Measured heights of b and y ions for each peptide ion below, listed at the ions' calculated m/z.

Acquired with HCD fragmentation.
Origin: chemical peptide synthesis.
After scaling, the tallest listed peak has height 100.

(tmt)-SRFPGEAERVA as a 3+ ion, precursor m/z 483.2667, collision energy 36
'237.155','48' "b2^2"
'345.224','19' "y3"
'414.714','18' "y8^2"
'452.248','28' "b6^2"
'474.267','28' "y4"
'487.766','25' "b7^2"
'545.304','46' "y5"
'552.288','60' "b8^2"
'674.347','36' "y6"
'731.368','100' "y7"
'828.421','87' "y8"
'975.489','22' "y9"

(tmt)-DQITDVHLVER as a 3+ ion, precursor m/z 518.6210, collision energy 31
'175.119','13' "y1"
'304.162','5' "y2"
'327.190','66' "y5^2"
'345.197','4' "b1"
'376.724','48' "y6^2"
'403.230','32' "y3"
'434.238','3' "y7^2"
'473.256','28' "b2"
'484.762','5' "y8^2"
'516.314','79' "y4"
'519.775','28' "b7^2"
'576.317','7' "b8^2"
'586.340','19' "b3"
'625.851','3' "b9^2"
'653.373','37' "y5"
'687.387','4' "b4"
'690.372','3' "b10^2"
'752.441','7' "y6"
'802.414','100' "b5"
'867.468','11' "y7"
'901.483','37' "b6"
'968.516','8' "y8"

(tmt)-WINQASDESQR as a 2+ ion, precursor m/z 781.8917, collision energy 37
'175.119','52' "y1"
'303.178','8' "y2"
'390.210','43' "y3"
'416.250','92' "b1"
'519.252','100' "y4"
'529.334','38' "b2"
'634.279','7' "y5"
'643.377','30' "b3"
'721.311','12' "y6"
'771.435','32' "b4"
'792.348','17' "y7"
'842.472','20' "b5"
'920.407','11' "y8"
'929.504','9' "b6"
'1034.450','40' "y9"
'1044.531','36' "b7"
'1147.534','41' "y10"
'1173.574','12' "b8"
'1260.606','5' "b9"

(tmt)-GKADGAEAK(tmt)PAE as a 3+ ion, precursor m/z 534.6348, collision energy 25
'148.060','1' "y1"
'219.098','2' "y2"
'301.179','1' "b4^2"
'316.150','43' "y3"
'337.208','1' "y4^2"
'365.208','5' "b6^2"
'415.287','3' "b2"
'429.730','6' "b7^2"
'437.248','1' "y6^2"
'465.248','5' "b8^2"
'486.324','3' "b3"
'601.351','4' "b4"
'643.877','100' "b9^2"
'658.372','1' "b5"
'673.408','7' "y4"
'729.409','2' "b6"
'744.445','6' "y5"
'873.488','3' "y6"

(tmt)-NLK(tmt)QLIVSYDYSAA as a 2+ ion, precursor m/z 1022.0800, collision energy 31
'161.092','2' "y2"
'248.124','3' "y3"
'344.213','4' "b1"
'411.187','2' "y4"
'457.297','3' "b2"
'634.429','49' "b7^2"
'677.945','26' "b8^2"
'759.476','6' "b9^2"
'814.555','4' "b3"
'816.990','100' "b10^2"
'898.522','23' "b11^2"
'942.038','21' "b12^2"
'977.556','6' "b13^2"
'1055.698','7' "b5"
'1168.782','10' "b6"
'1267.850','8' "b7"
'1354.882','2' "b8"
'1632.973','1' "b10"

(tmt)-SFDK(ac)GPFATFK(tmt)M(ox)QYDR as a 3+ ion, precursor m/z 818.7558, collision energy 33
'175.119','100' "y1"
'290.146','5' "y2"
'317.202','22' "b1"
'375.205','3' "b4^2"
'403.716','13' "b5^2"
'452.242','9' "b6^2"
'453.209','7' "y3"
'464.271','10' "b2"
'525.777','7' "b7^2"
'561.295','5' "b8^2"
'579.298','90' "b3"
'581.268','9' "y4"
'611.819','3' "b9^2"
'616.818','2' "y7^2"
'667.342','3' "y8^2"
'702.861','2' "y9^2"
'749.403','24' "b4"
'806.425','58' "b5"
'824.921','4' "y11^2"
'853.432','5' "y12^2"
'863.982','15' "b11^2"
'938.485','16' "y13^2"
'1050.546','7' "b7"
'1069.533','3' "y15^2"
'1121.583','7' "b8"
'1140.574','13' "b15^2"

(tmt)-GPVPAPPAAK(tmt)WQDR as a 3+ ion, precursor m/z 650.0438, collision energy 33
'175.119','48' "y1"
'287.192','19' "b1"
'384.244','2' "b2"
'418.204','3' "y3"
'481.274','2' "y5^2"
'483.313','48' "b3"
'516.793','4' "y6^2"
'600.838','6' "y8^2"
'604.284','7' "y4"
'649.364','100' "y9^2"
'651.403','69' "b5"
'672.924','11' "b10^2"
'684.883','3' "y10^2"
'733.409','51' "y11^2"
'765.964','3' "b11^2"
'831.470','8' "y13^2"
'887.506','42' "b13^2"
'961.542','2' "y5"
'1032.579','2' "y6"
'1103.616','2' "y7"
'1200.669','9' "y8"
'1297.721','6' "y9"
'1465.811','4' "y11"

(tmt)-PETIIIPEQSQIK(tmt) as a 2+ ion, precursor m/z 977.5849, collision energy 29
'376.276','30' "y1"
'456.266','19' "b2"
'489.360','14' "y2"
'557.313','24' "b3"
'617.418','6' "y3"
'670.397','42' "b4"
'704.450','9' "y4"
'783.481','70' "b5"
'832.509','8' "y5"
'896.565','72' "b6"
'961.552','3' "y6"
'1058.604','100' "y7"
'1122.661','4' "b8"
'1171.688','23' "y8"
'1250.719','3' "b9"
'1284.772','21' "y9"
'1337.751','2' "b10"
'1397.857','7' "y10"
'1465.810','5' "b11"
'1498.904','7' "y11"
'1578.894','4' "b12"
'1627.947','2' "y12"

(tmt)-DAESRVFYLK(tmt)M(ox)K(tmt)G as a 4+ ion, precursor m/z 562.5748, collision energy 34
'345.197','30' "b1"
'394.709','33' "b5^2"
'416.234','9' "b2"
'433.297','6' "y2"
'444.243','3' "b6^2"
'469.299','6' "y4^2"
'525.841','9' "y5^2"
'539.330','6' "y9^3"
'545.277','100' "b3"
'568.341','73' "y10^3"
'607.373','9' "y6^2"
'632.309','3' "b4"
'635.034','6' "y12^3"
'680.907','9' "y7^2"
'730.441','3' "y8^2"